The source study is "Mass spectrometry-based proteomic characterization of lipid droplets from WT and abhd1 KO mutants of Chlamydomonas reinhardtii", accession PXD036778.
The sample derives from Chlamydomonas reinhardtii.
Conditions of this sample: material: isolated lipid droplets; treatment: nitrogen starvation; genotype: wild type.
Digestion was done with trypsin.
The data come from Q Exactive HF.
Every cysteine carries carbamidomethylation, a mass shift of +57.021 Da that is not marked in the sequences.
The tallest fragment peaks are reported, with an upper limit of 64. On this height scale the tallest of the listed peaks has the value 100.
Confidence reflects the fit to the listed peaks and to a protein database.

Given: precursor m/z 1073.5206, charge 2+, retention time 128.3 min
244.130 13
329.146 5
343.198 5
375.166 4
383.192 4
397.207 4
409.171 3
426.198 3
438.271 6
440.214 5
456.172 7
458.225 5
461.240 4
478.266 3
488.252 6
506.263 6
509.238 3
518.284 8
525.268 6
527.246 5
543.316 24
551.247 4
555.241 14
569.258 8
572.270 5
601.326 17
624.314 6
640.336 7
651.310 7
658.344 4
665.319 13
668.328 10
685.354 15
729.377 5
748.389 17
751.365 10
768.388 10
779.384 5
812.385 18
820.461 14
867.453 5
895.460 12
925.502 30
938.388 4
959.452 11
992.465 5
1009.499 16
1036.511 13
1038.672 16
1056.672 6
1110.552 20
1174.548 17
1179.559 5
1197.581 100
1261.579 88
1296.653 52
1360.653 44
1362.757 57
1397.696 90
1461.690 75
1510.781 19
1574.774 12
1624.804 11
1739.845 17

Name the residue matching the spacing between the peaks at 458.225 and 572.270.
Peak-to-peak difference 114.045; matches asparagine (N), residue mass 114.043.

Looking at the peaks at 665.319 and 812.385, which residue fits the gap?
A difference of 147.066 is observed; it matches phenylalanine (F), residue mass 147.068.

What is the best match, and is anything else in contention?
SGVVDNLTVSTNFFM(ox)EELK - very high, 99%

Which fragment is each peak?
1197.581 y10-CH4SO; 1397.696 y12-CH4SO; 1261.579 y10; 1461.690 y12; 1296.653 y11-CH4SO; 1360.653 y11; 1110.552 y9-CH4SO; 1510.781 y13-CH4SO; 812.385 y6; 1174.548 y9; 1739.845 y15-CH4SO; 748.389 y6-CH4SO; 1009.499 y8-CH4SO; 685.354 b7; 555.241 b6-NH3; 244.130 b3; 665.319 y5; 895.460 y7-CH4SO; 1574.774 y13; 959.452 y7; 668.328 b7-NH3; 768.388 b8-H2O; 518.284 y4; 329.146 internal VDN; 458.225 b5; 343.198 b4; 440.214 b5-H2O; 867.453 b9-H2O; 779.384 y13-NH3²⁺; 572.270 b6
Another precursor seems to contribute: LSAAYLYPLVQPVADPALDK, 2+, precursor 1072.59. Ions: 506.263 b5; 543.316 y5; 658.344 y6; 729.377 y7; 925.502 y9; 1362.757 y13